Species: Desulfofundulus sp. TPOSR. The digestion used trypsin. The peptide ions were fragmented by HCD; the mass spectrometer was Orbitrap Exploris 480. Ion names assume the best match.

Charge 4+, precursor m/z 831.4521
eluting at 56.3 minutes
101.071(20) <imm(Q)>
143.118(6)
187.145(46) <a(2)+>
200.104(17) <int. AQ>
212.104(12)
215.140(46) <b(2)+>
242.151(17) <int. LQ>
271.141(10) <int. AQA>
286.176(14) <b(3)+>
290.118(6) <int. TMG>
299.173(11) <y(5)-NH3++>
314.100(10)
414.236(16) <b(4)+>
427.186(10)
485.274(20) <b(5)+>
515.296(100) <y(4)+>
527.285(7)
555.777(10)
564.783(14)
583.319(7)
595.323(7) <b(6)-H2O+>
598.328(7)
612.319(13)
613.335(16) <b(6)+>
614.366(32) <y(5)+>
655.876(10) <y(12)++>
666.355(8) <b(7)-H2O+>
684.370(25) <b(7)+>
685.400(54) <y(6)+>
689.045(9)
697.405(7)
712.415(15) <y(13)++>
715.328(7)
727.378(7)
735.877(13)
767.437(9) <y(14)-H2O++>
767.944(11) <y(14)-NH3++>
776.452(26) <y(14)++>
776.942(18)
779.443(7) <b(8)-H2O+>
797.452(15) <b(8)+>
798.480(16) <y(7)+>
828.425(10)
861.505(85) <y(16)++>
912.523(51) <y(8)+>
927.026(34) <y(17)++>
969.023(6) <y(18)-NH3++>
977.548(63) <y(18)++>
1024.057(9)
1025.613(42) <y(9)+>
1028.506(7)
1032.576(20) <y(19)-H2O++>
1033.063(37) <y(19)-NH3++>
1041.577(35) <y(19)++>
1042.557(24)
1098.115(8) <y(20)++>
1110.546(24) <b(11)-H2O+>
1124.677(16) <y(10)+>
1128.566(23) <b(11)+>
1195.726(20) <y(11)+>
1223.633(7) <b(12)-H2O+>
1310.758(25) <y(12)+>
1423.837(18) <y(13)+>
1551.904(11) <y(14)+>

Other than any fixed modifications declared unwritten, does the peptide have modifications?
No modifications to list.

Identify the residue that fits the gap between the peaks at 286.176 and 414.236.
The step is 128.060; glutamine (Q) has residue mass 128.059 and matches it.

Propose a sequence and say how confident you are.
TLAQAQALDDTLQTMGIQLDAVINIAVPRDK
Confidence in the match: 0.99

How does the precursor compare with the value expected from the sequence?
Error +5.7 ppm vs. calculated m/z 831.4473.

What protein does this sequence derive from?
Adenylate kinase (adk, A0A1M6DJV5, Desulfofundulus thermosubterraneus), residues 89 to 119.

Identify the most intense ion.
The peak at m/z 515.296 is assigned to y(4)+, which represents the last 4 residues (PRDK), charge 1+.